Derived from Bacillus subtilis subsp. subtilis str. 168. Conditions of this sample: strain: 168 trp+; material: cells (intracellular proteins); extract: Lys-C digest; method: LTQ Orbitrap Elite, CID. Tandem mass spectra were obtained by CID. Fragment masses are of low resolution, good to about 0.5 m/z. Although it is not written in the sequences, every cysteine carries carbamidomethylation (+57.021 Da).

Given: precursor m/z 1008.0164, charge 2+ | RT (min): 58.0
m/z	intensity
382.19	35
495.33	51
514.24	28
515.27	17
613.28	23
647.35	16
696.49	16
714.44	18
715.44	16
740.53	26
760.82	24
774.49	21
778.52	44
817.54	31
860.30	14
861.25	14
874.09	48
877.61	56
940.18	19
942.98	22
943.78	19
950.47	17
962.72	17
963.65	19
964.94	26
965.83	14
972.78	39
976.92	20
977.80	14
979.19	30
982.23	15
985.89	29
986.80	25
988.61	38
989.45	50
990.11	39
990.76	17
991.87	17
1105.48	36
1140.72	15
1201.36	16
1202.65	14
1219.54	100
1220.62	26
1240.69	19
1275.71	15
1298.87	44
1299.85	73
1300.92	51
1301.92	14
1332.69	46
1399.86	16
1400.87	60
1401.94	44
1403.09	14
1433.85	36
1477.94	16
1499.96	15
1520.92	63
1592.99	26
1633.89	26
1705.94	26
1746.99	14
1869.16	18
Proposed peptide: (+26.02)-IEILSTINVEHSDDLYK (prob. 85%)
PTMs: an acetaldehyde adduct on the N-terminus
Theoretical neutral mass: 2014.0259 Da
Precursor error: -3.8 ppm
Share of listed intensity explained: 43%
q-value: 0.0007
Source protein: Uncharacterized protein YpmA (ypmA, P54395)
Protein positions: 5-21
Residues whose order the peaks leave open: I1-E2, V9-E10, S12-D13
Explained peaks:
  382.19 b(3)
  495.33 b(4)
  740.53 y(6)
  760.82 y(13)^2
  778.52 b(7)-H2O
  817.54 y(14)^2
  874.09 y(15)^2
  877.61 y(7)
  1105.48 y(9)
  1202.65 y(10)-NH3
  1219.54 y(10)
  1220.62 y(10) M+1
  1275.71 b(11)
  1332.69 y(11)
  1433.85 y(12)
  1477.94 b(13)
  1520.92 y(13)
  1592.99 b(14)
  1633.89 y(14)
  1705.94 b(15)
  1746.99 y(15)
  1869.16 b(16)